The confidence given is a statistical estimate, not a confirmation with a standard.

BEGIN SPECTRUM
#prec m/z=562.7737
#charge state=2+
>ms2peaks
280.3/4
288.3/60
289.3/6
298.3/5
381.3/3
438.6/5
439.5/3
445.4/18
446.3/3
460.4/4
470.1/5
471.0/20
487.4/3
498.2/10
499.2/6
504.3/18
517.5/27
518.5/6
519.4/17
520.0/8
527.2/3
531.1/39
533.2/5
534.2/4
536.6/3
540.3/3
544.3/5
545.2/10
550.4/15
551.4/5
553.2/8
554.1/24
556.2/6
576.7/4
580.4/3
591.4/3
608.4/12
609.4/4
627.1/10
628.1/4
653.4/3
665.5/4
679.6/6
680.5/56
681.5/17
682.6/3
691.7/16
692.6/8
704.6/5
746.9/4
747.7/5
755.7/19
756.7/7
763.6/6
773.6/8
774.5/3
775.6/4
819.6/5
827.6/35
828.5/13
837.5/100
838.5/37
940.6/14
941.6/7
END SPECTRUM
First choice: SPLM(ox)YGGDLR, very high
Modified residues: oxidation on M4
Molecular formula: C48H77N13O16S
Monoisotopic mass: 1123.5332 Da
Error: -0.3 ppm
Share of listed intensity explained: 63%
Bonds covered: 7 of 9
What each peak is: y2 (288.3), y4 (460.4), y5 (517.5), y6 (680.5), y7 (827.6), y8 (940.6), y8^2 (471.0), y9^2 (519.4), b3 (298.3), b4 (445.4), b5 (608.4), b6 (665.5), b8 (837.5), b3-18 (280.3), b7-18 (704.6), b8-18 (819.6), a5 (580.4), prec-18^2 (554.1), b4 iso1 (446.3), y5 iso1 (518.5), b5 iso1 (609.4), y6 iso1 (681.5), y7 iso1 (828.5), b8 iso1 (838.5), y8 iso1 (941.6)

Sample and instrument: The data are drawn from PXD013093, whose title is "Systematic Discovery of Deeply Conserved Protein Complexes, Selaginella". The sample originates from Selaginella moellendorffii. Co-fractionation mass spectrometry of a native protein extract from the spike moss Selaginella moellendorffii to discover conserved protein complexes. One extract from green tissue was separated by size exclusion chromatography and by a triple-column ion exchange series, and each fraction was analysed by LC-MS/MS. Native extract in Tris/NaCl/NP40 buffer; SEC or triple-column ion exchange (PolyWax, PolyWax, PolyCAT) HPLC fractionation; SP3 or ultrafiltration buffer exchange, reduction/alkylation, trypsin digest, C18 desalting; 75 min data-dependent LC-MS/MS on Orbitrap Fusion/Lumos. Sample details: run type: fraction series; material: green tissue; extract: native protein extract, size exclusion chromatography; fraction: SEC fraction 26. Peptides were generated by digestion with trypsin. Source instrument: Orbitrap Fusion Lumos. Fragments were measured at unit resolution, so match them within 0.5 m/z.